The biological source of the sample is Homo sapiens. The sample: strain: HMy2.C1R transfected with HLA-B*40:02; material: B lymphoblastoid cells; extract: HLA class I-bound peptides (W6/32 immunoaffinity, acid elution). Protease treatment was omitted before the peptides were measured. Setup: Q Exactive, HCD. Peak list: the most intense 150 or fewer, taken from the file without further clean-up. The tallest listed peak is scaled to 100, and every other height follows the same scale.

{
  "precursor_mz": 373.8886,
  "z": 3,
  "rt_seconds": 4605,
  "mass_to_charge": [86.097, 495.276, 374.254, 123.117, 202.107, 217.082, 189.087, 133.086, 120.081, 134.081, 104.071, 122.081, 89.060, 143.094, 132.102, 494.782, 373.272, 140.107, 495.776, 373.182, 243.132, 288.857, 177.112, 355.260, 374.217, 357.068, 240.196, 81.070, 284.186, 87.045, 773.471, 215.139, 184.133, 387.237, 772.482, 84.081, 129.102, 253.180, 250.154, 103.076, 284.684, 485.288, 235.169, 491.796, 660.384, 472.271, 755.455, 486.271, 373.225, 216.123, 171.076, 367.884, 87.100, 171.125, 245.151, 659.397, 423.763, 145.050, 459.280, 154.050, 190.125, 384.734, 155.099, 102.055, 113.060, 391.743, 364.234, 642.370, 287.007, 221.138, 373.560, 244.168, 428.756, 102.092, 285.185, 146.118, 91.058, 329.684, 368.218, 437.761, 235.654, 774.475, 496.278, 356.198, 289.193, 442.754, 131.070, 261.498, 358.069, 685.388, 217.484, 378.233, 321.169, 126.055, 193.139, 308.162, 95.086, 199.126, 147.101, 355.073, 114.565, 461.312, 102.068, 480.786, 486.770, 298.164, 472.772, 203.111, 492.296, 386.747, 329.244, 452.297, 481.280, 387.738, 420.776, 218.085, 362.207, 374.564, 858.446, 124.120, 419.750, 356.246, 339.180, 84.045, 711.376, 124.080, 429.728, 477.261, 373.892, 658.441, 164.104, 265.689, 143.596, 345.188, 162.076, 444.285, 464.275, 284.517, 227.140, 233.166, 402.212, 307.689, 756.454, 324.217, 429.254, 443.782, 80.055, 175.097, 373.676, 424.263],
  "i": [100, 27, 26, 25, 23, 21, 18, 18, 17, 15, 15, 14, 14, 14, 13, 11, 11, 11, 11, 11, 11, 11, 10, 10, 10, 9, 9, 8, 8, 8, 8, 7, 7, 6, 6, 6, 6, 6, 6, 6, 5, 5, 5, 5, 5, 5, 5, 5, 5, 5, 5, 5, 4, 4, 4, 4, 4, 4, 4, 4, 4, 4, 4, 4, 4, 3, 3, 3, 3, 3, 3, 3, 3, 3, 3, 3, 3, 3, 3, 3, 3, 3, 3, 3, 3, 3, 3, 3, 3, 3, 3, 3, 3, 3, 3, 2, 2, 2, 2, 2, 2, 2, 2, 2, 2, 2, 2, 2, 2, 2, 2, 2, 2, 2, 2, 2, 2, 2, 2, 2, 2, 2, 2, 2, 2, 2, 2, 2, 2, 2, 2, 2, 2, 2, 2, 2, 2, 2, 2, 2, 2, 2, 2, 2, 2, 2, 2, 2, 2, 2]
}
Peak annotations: 132.102 [y1] | 452.297 [y7++] | 217.082 [b2] | 437.761 [b7++] | 494.782 [b8++] | 773.471 [y6-NH3] | 387.237 [y6-NH3++] | 443.782 [y7-NH3++] | 428.756 [b7-H2O++] | 486.271 [b8-NH3++] | 189.087 [a2] | 367.884 [prec-H2O+++] | 373.892 [prec+++] | 84.045 [imm. E-H2O] | 84.081 [imm. K-NH3] | 86.097 [imm. L/I] | 102.055 [imm. E] | 120.081 [imm. F] | 87.100 [imm. L/I M+1] | 218.085 [b2 M+1] | 368.218 [prec-H2O+++ M+1] | 387.738 [y6-NH3++ M+1] | 429.254 [b7-H2O++ M+1] | 444.285 [y7-NH3++ M+1] | 486.770 [b8-NH3++ M+1] | 774.475 [y6-NH3 M+1]
Possible sequences:
* SELKRLFNL, medium, 80%
* anything else, very low, 20%
Precursor neutral mass: 1118.644 Da